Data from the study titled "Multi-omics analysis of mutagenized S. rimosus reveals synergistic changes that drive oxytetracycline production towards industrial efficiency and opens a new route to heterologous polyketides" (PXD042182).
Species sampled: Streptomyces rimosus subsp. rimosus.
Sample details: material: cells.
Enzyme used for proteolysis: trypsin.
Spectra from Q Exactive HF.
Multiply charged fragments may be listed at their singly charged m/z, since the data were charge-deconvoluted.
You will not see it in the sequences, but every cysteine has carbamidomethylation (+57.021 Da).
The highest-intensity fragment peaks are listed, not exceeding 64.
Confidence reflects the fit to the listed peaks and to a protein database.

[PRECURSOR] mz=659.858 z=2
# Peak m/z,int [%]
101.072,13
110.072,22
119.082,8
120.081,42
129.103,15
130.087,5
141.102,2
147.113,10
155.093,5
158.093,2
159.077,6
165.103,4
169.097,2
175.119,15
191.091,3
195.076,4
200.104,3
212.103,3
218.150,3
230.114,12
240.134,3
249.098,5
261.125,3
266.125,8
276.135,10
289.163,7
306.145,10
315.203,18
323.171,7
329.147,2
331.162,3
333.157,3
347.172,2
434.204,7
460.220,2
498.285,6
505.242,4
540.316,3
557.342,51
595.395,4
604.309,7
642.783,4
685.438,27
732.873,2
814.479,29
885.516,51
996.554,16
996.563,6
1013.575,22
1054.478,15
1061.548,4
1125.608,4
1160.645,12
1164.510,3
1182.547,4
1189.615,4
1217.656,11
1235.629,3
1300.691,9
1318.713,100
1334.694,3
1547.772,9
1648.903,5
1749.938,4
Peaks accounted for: parent (1318.713), y(8) (885.516), y(5) (557.342), immonium F (120.081), y(7) (814.479), y(6) (685.438), y(9) (1013.575), y(9)-NH3 (996.554), y(1) (175.119), immonium Q (101.072), y(10) (1160.645), y(11) (1217.656), b(3) (306.145), internal FQ (276.135), b(4) (434.204), y(9)-H2O++ (498.285), b(2) (159.077), b(5) (505.242), internal QA (200.104), y(5)-NH3 (540.316), internal GFQ (333.157), y(1)-NH3 (158.093), internal PA-CO (141.102), internal PA (169.097), internal FQA (347.172), internal QAE (329.147)
Call: TGFQAEKPATLR
Certainty: firm, 99%
Alternatives: n/a
Modifications: none; Elemental formula: C58H95N17O18; Theoretical neutral mass: 1317.7041 Da; Bonds covered: 8 of 11; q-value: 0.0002; Protein match: NADH dehydrogenase-like protein (SRIMR7_36170, A0ABY3ZDP1); Taxon: Streptomyces rimosus; Neutral mass: 1317.701 Da